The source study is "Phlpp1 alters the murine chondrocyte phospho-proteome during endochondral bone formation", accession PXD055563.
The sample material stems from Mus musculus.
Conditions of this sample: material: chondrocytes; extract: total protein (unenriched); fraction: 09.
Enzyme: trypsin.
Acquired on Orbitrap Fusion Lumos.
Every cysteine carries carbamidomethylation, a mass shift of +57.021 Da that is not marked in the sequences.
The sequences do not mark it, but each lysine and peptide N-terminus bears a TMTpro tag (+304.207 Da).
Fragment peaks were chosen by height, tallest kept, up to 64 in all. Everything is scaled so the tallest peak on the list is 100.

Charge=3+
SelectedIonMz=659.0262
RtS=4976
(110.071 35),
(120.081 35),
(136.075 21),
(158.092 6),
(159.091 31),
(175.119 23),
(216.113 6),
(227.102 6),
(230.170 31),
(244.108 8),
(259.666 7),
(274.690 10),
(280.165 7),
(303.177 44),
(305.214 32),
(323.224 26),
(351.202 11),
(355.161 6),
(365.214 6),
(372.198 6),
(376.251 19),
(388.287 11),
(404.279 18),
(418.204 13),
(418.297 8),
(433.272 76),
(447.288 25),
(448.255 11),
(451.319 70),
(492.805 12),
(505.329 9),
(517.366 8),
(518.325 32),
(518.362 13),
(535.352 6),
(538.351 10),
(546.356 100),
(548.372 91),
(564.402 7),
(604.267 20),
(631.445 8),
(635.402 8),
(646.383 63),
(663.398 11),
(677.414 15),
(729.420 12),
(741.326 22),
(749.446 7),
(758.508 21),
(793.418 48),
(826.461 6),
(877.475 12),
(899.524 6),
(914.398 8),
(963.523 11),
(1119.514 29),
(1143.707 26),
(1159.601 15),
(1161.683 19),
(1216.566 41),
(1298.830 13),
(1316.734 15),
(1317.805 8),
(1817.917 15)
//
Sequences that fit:
#1 AAAQM[+15.9949]IGWYDPK: 99%
Modifications: oxidation on M5; Elemental formula: C78[13C]14H141N17[15N]4O24S; Calculated mass: 1974.0530 Da; Mass error: +1.9 ppm; Explained intensity: 36%; Protein match: Arginine--tRNA ligase, cytoplasmic (Rars1, Q9D0I9); Protein positions: 421-432; Cleavage: one end was not made by the enzyme
Ion assignments:
y1+	451.319
y2+	548.372
y2++	274.690
y3+	663.398
y4+	826.461
b1+	376.251
b2+	447.288
b3+	518.325
b4+	646.383
b5+	793.418
b7+	963.523
b5-CH4SO+	729.420
b7-CH4SO+	899.524
Imm-Y	136.075
Imm-W	159.091
intact tag	305.214